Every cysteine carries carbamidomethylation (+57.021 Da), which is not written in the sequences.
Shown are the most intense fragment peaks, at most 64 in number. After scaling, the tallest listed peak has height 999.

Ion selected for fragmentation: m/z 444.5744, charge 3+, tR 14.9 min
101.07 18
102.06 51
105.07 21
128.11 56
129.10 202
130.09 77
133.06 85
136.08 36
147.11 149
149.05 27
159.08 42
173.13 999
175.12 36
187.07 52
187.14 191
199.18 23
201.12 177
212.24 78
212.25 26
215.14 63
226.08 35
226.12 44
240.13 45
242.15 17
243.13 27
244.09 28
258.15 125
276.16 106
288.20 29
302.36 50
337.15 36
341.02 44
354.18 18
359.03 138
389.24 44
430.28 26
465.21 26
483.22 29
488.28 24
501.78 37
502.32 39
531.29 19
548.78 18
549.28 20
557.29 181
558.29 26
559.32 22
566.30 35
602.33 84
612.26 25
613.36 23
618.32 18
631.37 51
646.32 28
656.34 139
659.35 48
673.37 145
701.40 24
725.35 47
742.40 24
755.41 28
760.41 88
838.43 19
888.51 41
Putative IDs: {"EEKNIELSLEK": "80%"}
Precursor neutral mass: 1330.701 Da
Marked peaks:
101.07 18 n/a
102.06 51 a1+
105.07 21 n/a
128.11 56 n/a
129.10 202 y1-H2O+
130.09 77 y1-NH3+
133.06 85 n/a
136.08 36 n/a
147.11 149 y1+
149.05 27 n/a
159.08 42 n/a
173.13 999 n/a
175.12 36 n/a
187.07 52 n/a
187.14 191 n/a
199.18 23 n/a
201.12 177 n/a
212.24 78 n/a
212.25 26 n/a
215.14 63 n/a
226.08 35 n/a
226.12 44 n/a
240.13 45 n/a
242.15 17 n/a
243.13 27 n/a
244.09 28 n/a
258.15 125 y2-H2O+
276.16 106 y2+
288.20 29 n/a
302.36 50 n/a
337.15 36 n/a
341.02 44 n/a
354.18 18 n/a
359.03 138 n/a
389.24 44 y3+
430.28 26 n/a
465.21 26 n/a
483.22 29 b4-H2O+
488.28 24 n/a
501.78 37 n/a
502.32 39 n/a
531.29 19 n/a
548.78 18 n/a
549.28 20 n/a
557.29 181 n/a
558.29 26 n/a
559.32 22 n/a
566.30 35 n/a
602.33 84 n/a
612.26 25 n/a
613.36 23 n/a
618.32 18 n/a
631.37 51 n/a
646.32 28 n/a
656.34 139 n/a
659.35 48 n/a
673.37 145 n/a
701.40 24 n/a
725.35 47 b6-H2O+
742.40 24 n/a
755.41 28 n/a
760.41 88 n/a
838.43 19 b7-H2O+
888.51 41 n/a

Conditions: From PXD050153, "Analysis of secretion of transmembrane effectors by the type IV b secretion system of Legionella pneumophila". Material from Legionella pneumophila was analysed. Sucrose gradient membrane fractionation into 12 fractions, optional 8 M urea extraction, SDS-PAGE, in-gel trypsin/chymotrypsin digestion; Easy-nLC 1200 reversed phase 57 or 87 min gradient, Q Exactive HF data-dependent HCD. Proteins were subjected to digestion with trypsin. Precursor fragmentation: HCD.